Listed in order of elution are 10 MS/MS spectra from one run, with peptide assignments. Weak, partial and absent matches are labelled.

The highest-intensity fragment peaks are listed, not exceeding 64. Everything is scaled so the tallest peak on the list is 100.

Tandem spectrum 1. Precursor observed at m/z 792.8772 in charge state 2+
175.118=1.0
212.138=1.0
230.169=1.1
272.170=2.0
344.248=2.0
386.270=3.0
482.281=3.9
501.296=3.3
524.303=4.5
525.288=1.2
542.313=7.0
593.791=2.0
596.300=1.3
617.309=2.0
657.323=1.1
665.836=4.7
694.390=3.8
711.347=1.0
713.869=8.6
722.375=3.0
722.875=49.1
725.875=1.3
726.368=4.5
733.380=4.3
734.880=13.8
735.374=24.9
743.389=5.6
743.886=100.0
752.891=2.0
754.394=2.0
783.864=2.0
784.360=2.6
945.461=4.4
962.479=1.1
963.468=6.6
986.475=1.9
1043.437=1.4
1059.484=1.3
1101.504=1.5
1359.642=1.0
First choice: (tmt)-RDYS(ph)PDNRPR
Reliability: confident
Mods: a TMT 6/10/11-plex tag on the N-terminus and phosphorylation on S4; Molecular formula: C60[13C]4H103N21[15N]O23P; Theoretical neutral mass: 1583.7409 Da; Precursor error: -0.6 ppm; Bond coverage: 6 of 9; Neutral mass: 1583.740 Da
Marked peaks: y1 (175.12) | y2 (272.17) | y4 (542.31) | y6 (754.39) | b1 (386.27) | b2 (501.30) | b6 (1043.44) | y4-H2O (524.30) | y4-NH3 (525.29) | y8-H3PO4 (986.48) | y9-H3PO4 (1101.50) | b4-H3PO4 (733.38) | b6-H3PO4 (945.46) | precursor-H3PO4(2+) (743.89) | precursor-H2O(2+) (783.86) | precursor-NH3(2+) (784.36) | tag ion (230.17)

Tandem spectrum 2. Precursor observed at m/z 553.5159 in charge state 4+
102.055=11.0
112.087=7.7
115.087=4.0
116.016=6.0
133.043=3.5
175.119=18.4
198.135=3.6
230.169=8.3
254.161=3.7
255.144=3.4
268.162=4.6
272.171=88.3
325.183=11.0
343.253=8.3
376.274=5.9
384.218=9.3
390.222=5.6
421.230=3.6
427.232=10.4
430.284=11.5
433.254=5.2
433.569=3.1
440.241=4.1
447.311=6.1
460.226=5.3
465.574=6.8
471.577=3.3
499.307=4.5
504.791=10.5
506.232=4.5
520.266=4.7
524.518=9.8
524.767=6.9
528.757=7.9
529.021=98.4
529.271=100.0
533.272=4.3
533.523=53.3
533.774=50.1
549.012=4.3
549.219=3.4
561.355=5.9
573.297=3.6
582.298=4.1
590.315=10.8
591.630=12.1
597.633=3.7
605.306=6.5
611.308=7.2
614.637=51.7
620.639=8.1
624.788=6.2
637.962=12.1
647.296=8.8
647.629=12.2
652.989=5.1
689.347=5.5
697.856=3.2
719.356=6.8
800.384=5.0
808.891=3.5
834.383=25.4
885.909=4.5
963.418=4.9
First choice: (tmt)-LSC(cam)EDEERPIASRS(ph)PR
Reliability: probable
Mods: a TMT 6/10/11-plex tag on the N-terminus, carbamidomethylation on C3 and phosphorylation on S14; Molecular formula: C84[13C]4H149N27[15N]O34PS; Theoretical neutral mass: 2210.0354 Da; Precursor error: -0.4 ppm; Bond coverage: 11 of 15; Neutral mass: 2210.034 Da
Marked peaks: y1 (175.12) | y2 (272.17) | b1 (343.25) | b2 (430.28) | b3 (590.32) | b4 (719.36) | b5 (834.38) | b6 (963.42) | b8(2+) (624.79) | b12(2+) (808.89) | b13(3+) (591.63) | b14(3+) (647.30) | y2-H2O (254.16) | y2-NH3 (255.14) | y8-H3PO4(2+) (433.25) | y12-H3PO4(2+) (697.86) | y15-H3PO4(2+) (885.91) | b12-NH3(2+) (800.38) | precursor-H3PO4(4+) (529.02) | precursor-H2O(4+) (549.01) | E immonium (102.06) | R-NH3 immonium (112.09) | C(cam) immonium (133.04) | tag ion (230.17) | precursor-H3PO4(4+) 13C (529.27) | b14(3+) 13C (647.63)

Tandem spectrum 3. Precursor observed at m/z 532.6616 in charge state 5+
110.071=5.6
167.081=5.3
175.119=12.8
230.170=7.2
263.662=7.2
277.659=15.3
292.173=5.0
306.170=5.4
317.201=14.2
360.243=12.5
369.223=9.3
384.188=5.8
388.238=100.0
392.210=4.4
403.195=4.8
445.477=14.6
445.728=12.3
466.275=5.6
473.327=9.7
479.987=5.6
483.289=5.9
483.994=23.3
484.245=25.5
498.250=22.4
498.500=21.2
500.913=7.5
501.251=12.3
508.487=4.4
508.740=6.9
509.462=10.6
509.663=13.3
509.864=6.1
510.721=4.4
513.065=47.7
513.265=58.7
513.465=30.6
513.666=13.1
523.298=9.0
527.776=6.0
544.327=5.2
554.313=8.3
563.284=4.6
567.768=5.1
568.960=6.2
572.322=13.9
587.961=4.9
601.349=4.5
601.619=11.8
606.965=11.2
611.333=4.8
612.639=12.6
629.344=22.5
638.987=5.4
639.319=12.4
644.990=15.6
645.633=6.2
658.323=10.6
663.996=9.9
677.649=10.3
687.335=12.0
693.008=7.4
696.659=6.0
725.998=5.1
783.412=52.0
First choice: (tmt)-SAPSGPMGRPS(ph)RDRDPYGPPPR
Reliability: confident
Mods: a TMT 6/10/11-plex tag on the N-terminus and phosphorylation on S11; Molecular formula: C107[13C]4H177N35[15N]O36PS; Theoretical neutral mass: 2658.2689 Da; Precursor error: +1.0 ppm; Bond coverage: 11 of 21; Neutral mass: 2658.272 Da
Marked peaks: y1 (175.12) | y3 (369.22) | y4 (466.28) | y5 (523.30) | y7 (783.41) | y7(2+) (392.21) | y9(2+) (527.78) | y15(3+) (601.62) | y17(3+) (677.65) | y18(3+) (696.66) | b1 (317.20) | b2 (388.24) | b4 (572.32) | b5 (629.34) | b4-H2O (554.31) | b5-H2O (611.33) | a2 (360.24) | a4 (544.33) | a5 (601.35) | precursor-H3PO4(5+) (513.07) | tag ion (230.17) | precursor-H3PO4(5+) 13C (513.27) | precursor-H3PO4(5+) 13C2 (513.47) | precursor-H3PO4(5+) 13C3 (513.67)

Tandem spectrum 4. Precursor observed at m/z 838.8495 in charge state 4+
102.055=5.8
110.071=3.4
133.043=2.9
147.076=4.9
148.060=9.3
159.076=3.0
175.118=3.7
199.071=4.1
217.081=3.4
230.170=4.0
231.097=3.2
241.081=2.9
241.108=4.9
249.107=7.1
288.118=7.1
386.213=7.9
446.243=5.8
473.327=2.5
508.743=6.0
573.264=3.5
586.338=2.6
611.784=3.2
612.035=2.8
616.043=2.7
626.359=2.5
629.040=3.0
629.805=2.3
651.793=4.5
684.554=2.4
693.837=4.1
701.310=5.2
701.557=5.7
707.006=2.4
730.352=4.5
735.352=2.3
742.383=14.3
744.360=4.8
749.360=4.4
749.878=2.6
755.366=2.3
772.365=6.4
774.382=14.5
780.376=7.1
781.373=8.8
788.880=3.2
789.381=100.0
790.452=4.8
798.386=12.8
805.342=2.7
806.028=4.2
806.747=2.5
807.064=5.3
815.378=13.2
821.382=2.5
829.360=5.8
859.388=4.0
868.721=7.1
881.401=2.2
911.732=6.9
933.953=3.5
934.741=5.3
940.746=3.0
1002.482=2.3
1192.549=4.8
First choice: (tmt)-DRPSESDELQTIHEHGGAGS(ph)EC(cam)ESEGTE
Reliability: possible
Also possible: (tmt)-DRPSESDELQTIHEHGGAGSEC(cam)ES(ph)EGTE (possible)
Too few site-determining ions to place the modification firmly.
Neutral mass: 3351.369 Da
Marked peaks for the leading candidate: y1 (148.06) | y2 (249.11) | b7(2+) (508.74) | b8(2+) (573.26) | b9(2+) (629.81) | b10(2+) (693.84) | b11(2+) (744.36) | b14(2+) (933.95) | b15(2+) (1002.48) | b18(3+) (730.35) | b19(3+) (749.36) | y2-H2O (231.10) | y3-H2O (288.12) | b11-H2O(2+) (735.35) | E immonium (102.06) | H immonium (110.07) | C(cam) immonium (133.04) | tag ion (230.17)

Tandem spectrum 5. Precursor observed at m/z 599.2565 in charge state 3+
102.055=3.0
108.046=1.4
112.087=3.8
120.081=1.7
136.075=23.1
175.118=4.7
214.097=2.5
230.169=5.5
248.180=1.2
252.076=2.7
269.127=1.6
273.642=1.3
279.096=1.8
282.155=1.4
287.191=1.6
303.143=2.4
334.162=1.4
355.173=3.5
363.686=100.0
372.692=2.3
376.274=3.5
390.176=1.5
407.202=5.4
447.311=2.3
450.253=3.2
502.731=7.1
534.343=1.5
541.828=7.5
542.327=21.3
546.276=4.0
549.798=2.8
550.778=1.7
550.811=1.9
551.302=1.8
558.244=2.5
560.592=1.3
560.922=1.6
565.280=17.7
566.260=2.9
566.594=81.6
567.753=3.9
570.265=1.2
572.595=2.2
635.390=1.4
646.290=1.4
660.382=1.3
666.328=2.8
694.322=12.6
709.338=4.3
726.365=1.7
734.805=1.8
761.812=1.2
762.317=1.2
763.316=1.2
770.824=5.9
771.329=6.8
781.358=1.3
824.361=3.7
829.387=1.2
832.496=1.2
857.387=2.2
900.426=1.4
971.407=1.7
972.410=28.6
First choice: (tmt)-GYDEYDYRYS(ph)R
Reliability: confident
Mods: a TMT 6/10/11-plex tag on the N-terminus and phosphorylation on S10; Molecular formula: C74[13C]4H108N18[15N]O28P; Theoretical neutral mass: 1794.7453 Da; Precursor error: +1.3 ppm; Bond coverage: 8 of 10; Neutral mass: 1794.748 Da
Marked peaks: y1 (175.12) | b1 (287.19) | b2 (450.25) | b3 (565.28) | b4 (694.32) | b5 (857.39) | b6 (972.41) | b8(2+) (646.29) | y3-H3PO4 (407.20) | y4-H3PO4(2+) (282.16) | y5-H3PO4 (726.37) | y5-H3PO4(2+) (363.69) | y7-H3PO4(2+) (502.73) | a4 (666.33) | a5 (829.39) | precursor-H3PO4(3+) (566.59) | int YD (279.10) | E immonium (102.06) | R-NH3 immonium (112.09) | Y immonium (136.08) | tag ion (230.17)

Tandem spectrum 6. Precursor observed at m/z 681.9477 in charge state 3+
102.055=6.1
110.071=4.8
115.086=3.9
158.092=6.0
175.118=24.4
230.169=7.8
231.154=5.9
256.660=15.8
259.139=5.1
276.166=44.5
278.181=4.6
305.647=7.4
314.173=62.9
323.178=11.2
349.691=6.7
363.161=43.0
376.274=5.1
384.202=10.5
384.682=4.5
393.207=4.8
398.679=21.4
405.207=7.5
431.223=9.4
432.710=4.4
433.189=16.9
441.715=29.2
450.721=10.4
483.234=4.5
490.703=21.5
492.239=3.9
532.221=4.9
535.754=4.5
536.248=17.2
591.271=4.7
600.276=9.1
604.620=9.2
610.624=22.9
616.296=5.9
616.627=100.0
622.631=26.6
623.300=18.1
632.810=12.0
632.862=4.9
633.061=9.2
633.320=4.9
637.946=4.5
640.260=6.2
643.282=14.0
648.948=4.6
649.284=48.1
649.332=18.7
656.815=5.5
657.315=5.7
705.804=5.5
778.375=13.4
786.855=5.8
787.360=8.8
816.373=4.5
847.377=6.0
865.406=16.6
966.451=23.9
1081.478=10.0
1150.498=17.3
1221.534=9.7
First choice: (tmt)-RGS(ph)DAS(ph)DTSELMETR
Reliability: confident
Mods: a TMT 6/10/11-plex tag on the N-terminus, phosphorylation on S3 and phosphorylation on S6; Molecular formula: C71[13C]4H129N22[15N]O37P2S; Theoretical neutral mass: 2042.8220 Da; Precursor error: -0.4 ppm; Bond coverage: 12 of 14; Neutral mass: 2042.821 Da
Marked peaks: y1 (175.12) | y2 (276.17) | y3 (405.21) | y4 (536.25) | y5 (649.33) | y6 (778.38) | y7 (865.41) | y8 (966.45) | y9 (1081.48) | b3(2+) (305.65) | b4(2+) (363.16) | b5(2+) (398.68) | y1-NH3 (158.09) | y2-NH3 (259.14) | y10-H3PO4 (1150.50) | y11-H3PO4 (1221.53) | b3-H3PO4(2+) (256.66) | b4-H3PO4(2+) (314.17) | b5-H3PO4(2+) (349.69) | b6-H3PO4(2+) (433.19) | b7-H3PO4(2+) (490.70) | b11-H3PO4(2+) (705.80) | precursor-H3PO4(3+) (649.28) | E immonium (102.06) | tag ion (230.17)

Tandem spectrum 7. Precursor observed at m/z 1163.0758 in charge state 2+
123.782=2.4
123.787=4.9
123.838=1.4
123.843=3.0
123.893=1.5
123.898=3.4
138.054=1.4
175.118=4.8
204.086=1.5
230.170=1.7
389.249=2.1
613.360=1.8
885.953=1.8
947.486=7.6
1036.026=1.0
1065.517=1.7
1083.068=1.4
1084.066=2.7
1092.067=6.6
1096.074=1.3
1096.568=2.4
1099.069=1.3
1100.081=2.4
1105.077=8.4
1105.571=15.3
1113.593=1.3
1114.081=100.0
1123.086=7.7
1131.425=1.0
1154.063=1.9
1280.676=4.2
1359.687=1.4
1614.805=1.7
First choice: (tmt)-TGS(ph)RPGTPSIDNAATSNTLR
Reliability: possible
Also possible: (tmt)-T(ph)GSRPGTPSIDNAATSNTLR (unlikely)
Too few site-determining ions to place the modification firmly.
Neutral mass: 2324.137 Da
Marked peaks for the leading candidate: y1 (175.12) | y3 (389.25) | y9 (947.49) | y13 (1359.69) | y16 (1614.81) | y17(2+) (885.95) | b4-H3PO4 (613.36) | b11-H3PO4 (1280.68) | precursor-H3PO4(2+) (1114.08) | precursor-H2O(2+) (1154.06) | tag ion (230.17)

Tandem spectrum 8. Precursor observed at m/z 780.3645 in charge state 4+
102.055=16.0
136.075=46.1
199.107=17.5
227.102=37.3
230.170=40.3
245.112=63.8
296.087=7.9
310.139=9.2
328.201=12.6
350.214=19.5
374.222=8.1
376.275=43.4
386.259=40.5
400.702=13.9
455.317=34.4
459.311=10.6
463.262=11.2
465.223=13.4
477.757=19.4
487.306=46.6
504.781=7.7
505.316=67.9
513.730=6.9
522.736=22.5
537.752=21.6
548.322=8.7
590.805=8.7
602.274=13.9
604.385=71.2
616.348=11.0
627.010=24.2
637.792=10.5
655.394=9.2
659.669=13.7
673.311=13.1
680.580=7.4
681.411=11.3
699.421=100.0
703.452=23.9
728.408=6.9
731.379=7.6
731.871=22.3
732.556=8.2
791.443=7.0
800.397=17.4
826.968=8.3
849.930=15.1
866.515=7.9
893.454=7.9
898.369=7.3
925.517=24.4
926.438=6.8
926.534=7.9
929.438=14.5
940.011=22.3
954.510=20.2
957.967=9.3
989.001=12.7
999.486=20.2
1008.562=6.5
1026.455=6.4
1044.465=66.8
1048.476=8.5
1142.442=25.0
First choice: (tmt)-SGIES(ph)DEDPEAK(tmt)SET(ph)PEPK(tmt)PE
Reliability: confident
Mods: a TMT 6/10/11-plex tag on the N-terminus, phosphorylation on S5, a TMT 6/10/11-plex tag on K12, phosphorylation on T15 and a TMT 6/10/11-plex tag on K19; Molecular formula: C118[13C]12H209N26[15N]3O54P2; Theoretical neutral mass: 3117.4289 Da; Precursor error: +0.0 ppm; Bond coverage: 8 of 20; Neutral mass: 3117.429 Da
Marked peaks: y2 (245.11) | y4 (699.42) | y4(2+) (350.21) | y6 (925.52) | y6(2+) (463.26) | y13(2+) (989.00) | y13(3+) (659.67) | b2 (374.22) | b3 (487.31) | b4 (616.35) | b6 (898.37) | b8 (1142.44) | y2-H2O (227.10) | y4-H2O (681.41) | y7-H3PO4 (1008.56) | y7-H3PO4(2+) (504.78) | y10-H3PO4(2+) (791.44) | y11-H3PO4(2+) (826.97) | y13-H3PO4(2+) (940.01) | b6-H3PO4 (800.40) | b7-H3PO4 (929.44) | b8-H3PO4 (1044.47) | b12-H3PO4(2+) (849.93) | b13-H3PO4(2+) (893.45) | b14-H3PO4(2+) (957.97) | b15-H3PO4(2+) (1048.48) | a3 (459.31) | int PK(tmt) (455.32) | int PEAK(tmt) (655.39) | E immonium (102.06) | tag ion (230.17)

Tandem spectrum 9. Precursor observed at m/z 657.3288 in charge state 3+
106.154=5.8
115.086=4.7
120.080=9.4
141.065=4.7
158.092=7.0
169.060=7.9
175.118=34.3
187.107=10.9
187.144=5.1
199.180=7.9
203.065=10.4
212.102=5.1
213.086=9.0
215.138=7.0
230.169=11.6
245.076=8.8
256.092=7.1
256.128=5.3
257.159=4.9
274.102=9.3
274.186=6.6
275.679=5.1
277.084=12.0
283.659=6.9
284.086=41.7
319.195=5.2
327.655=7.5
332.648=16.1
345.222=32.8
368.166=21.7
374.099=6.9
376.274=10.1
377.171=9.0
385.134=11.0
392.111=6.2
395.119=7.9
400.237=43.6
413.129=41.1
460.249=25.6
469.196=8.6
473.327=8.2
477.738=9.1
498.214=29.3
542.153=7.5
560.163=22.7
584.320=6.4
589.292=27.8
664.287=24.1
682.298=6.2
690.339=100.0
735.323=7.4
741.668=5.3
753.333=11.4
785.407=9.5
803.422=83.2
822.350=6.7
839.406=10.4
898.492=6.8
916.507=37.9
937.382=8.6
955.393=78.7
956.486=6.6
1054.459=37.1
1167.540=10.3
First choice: (tmt)-ST(ph)PSASDVLLTEDAVR
Reliability: likely
Also possible: (tmt)-S(ph)TPSASDVLLTEDAVR (unlikely)
Too few site-determining ions to place the modification firmly.
Neutral mass: 1968.965 Da
Marked peaks for the leading candidate: y1 (175.12) | y2 (274.19) | y3 (345.22) | y4 (460.25) | y5 (589.29) | y6 (690.34) | y7 (803.42) | y8 (916.51) | b2 (498.21) | b4 (682.30) | b5 (753.33) | b7 (955.39) | b8 (1054.46) | b9 (1167.54) | y1-NH3 (158.09) | y2-NH3 (257.16) | y7-H2O (785.41) | y8-H2O (898.49) | b2-H3PO4 (400.24) | b4-H3PO4 (584.32) | b4-H2O (664.29) | b5-H2O (735.32) | b6-H2O (822.35) | b7-H2O (937.38) | b8-H3PO4 (956.49) | int LT-CO (187.14) | int SD (203.07) | int LT (215.14) | int ED (245.08) | int ASD-H2O (256.09) | int PSA (256.13) | int ASD (274.10) | tag ion (230.17)

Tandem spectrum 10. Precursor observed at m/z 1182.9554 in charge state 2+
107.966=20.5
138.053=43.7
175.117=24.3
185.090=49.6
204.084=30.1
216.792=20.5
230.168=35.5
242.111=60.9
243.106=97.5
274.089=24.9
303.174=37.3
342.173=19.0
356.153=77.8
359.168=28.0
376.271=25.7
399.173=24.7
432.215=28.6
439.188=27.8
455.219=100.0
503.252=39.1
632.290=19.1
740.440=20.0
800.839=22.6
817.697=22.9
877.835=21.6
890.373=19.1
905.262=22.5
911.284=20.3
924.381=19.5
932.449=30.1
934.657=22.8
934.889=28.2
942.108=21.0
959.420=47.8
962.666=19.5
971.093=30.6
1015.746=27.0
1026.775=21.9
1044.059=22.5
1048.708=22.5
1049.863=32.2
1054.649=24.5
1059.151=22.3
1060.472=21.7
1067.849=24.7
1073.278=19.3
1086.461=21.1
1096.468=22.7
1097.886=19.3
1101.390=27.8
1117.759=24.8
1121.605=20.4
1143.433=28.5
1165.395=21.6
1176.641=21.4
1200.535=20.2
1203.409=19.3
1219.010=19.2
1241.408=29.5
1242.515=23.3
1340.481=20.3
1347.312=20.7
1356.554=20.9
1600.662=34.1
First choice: (ac)-AAGNVNPFNVS(ph)DS(ph)EEEAEQR
Reliability: confident
Mods: acetylation on the N-terminus, phosphorylation on S11 and phosphorylation on S13; Molecular formula: C90H139N27O44P2; Theoretical neutral mass: 2363.8944 Da; Precursor error: +0.8 ppm; Bond coverage: 10 of 19; Neutral mass: 2363.896 Da
Marked peaks: y1 (175.12) | y2 (303.17) | y3 (432.22) | y4 (503.25) | y5 (632.29) | y7 (890.37) | b2 (185.09) | b3 (242.11) | b4 (356.15) | b5 (455.22) | y10-H3PO4 (1241.41) | y11-H3PO4 (1340.48) | int AGN (243.11) | int AGNV (342.17) | int NPF (359.17)

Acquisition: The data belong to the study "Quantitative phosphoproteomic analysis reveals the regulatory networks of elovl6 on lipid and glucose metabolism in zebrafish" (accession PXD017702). This one is from Danio rerio. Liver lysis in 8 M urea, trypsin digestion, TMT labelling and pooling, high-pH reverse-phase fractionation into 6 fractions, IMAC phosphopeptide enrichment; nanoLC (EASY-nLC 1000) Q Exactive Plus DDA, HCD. Recorded for this sample: material: liver; extract: IMAC phosphopeptide enrichment; tmt mix: wild type and elovl6 knockout livers. The protein sample was treated with trypsin for digestion. Precursors were fragmented using HCD; instrument: Q Exactive Plus.